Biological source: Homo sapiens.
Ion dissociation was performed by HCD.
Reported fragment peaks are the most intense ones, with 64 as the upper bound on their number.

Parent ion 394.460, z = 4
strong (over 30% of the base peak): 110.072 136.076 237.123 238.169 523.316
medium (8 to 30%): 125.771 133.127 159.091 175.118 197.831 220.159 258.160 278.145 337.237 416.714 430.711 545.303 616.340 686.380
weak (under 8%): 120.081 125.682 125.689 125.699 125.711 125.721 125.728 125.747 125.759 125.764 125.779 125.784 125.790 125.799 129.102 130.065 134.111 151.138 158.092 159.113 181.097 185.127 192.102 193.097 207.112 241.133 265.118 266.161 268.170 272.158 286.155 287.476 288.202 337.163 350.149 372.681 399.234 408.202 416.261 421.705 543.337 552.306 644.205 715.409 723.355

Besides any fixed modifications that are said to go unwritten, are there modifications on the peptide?
None to report.

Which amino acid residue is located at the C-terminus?
Arginine, R.

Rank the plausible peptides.
1. HKWEAAHVAEQLR (firm)

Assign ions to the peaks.
110.072 (H immonium), 430.711 (b7 2+), 616.340 (y5), 159.091 (W immonium), 545.303 (y4), 175.118 (y1), 288.202 (y2), 399.234 (y3-NH3), 416.261 (y3), 723.355 (b6), 287.476 (b7 3+), 715.409 (y6), 421.705 (b7-H2O 2+), 266.161 (b2), 158.092 (y1-NH3)